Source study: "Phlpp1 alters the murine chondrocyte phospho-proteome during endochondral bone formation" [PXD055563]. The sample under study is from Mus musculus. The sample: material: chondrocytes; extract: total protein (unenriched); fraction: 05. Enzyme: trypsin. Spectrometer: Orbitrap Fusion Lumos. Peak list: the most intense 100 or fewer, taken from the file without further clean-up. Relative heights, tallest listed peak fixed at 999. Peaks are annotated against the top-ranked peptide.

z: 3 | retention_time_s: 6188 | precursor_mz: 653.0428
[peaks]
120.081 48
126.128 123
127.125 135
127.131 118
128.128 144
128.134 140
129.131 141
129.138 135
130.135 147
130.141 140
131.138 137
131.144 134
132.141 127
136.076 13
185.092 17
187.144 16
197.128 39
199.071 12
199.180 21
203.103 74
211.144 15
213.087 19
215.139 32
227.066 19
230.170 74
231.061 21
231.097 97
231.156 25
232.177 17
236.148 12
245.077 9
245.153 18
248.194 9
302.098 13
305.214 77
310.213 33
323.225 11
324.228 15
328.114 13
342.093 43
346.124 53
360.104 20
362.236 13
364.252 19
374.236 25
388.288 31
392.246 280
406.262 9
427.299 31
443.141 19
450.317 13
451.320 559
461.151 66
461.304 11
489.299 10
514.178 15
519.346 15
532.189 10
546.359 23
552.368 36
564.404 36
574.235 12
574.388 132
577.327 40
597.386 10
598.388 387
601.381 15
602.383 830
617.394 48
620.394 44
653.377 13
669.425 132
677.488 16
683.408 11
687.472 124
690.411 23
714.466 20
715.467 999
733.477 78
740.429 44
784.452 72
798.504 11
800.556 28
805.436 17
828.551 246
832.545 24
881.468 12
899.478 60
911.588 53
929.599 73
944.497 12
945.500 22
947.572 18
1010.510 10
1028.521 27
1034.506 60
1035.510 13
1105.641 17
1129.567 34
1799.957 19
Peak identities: y1 = 451.320, y2 = 598.388, y3 = 669.425, y4 = 784.452, y5 = 899.478, y6 = 1028.521, y7 = 1129.567, b1 = 392.246, b2 = 489.299, b3 = 602.383, b4 = 715.467, b5 = 828.551, b6 = 929.599, y5-H2O = 881.468, y6-H2O = 1010.510, b6-H2O = 911.588, a1 = 364.252, a2 = 461.304, a3 = 574.388, a4 = 687.472, a5 = 800.556, IT-CO internal = 187.144, IT-H2O internal = 197.128, TE-CO internal = 203.103, PL internal = 211.144, TE-H2O internal = 213.087, IT internal = 215.139, ED-H2O internal = 227.066, DD internal = 231.061, TE internal = 231.097, ED internal = 245.077, DDA internal = 302.098, PLL internal = 324.228, TED-H2O internal = 328.114, EDD-H2O internal = 342.093, TED internal = 346.124, EDD internal = 360.104, TEDD internal = 461.151, Imm-F = 120.081, intact tag = 305.214, reporter ion = 126.128, reporter ion = 127.125, reporter ion = 127.131, reporter ion = 128.128, reporter ion = 128.134, reporter ion = 129.131, reporter ion = 129.138, reporter ion = 130.135, reporter ion = 130.141, reporter ion = 131.138, reporter ion = 131.144, reporter ion = 132.141
First choice: (+304.21)-SPLLITEDDAFK(+304.21) (confidence 99%)
Bond coverage: 11 of 11; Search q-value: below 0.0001; Order taken from the database: none